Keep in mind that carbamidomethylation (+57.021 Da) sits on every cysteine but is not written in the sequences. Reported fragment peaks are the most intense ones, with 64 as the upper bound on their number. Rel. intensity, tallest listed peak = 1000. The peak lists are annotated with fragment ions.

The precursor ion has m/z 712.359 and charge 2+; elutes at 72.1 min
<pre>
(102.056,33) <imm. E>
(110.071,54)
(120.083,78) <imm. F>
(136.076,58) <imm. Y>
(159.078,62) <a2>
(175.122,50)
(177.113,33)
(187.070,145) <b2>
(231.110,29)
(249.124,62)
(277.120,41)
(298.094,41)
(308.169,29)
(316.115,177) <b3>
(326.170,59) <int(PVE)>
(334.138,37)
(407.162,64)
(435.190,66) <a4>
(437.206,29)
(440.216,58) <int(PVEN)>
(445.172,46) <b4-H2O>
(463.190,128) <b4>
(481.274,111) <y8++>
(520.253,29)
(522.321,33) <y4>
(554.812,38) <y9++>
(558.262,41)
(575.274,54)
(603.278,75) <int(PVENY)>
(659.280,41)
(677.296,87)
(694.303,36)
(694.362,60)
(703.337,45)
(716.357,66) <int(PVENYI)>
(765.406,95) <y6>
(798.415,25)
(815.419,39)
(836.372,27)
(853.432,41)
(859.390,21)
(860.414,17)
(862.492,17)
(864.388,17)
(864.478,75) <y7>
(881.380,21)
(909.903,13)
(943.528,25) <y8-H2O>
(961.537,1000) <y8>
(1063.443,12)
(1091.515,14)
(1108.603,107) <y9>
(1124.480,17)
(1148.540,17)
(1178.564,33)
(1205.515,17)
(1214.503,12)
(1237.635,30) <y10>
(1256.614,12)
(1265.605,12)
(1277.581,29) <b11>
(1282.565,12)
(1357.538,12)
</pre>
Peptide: GEEFPVENYIVK (almost certain, 99%)
Chemical formula: C66H98N14O21; Observed mass: 1422.703 Da; Order not shown by the fragments: G1-E2, E7-N8, Y9-V11

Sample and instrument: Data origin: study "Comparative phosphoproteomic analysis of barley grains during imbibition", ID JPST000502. Experimental condition: organism: Hordeum vulgare; strain: Golden Promise; material: embryo; extract: phosphopeptide enrichment (HAMMOC, titania). Digestion: trypsin. The mass spectrometer was TripleTOF 5600.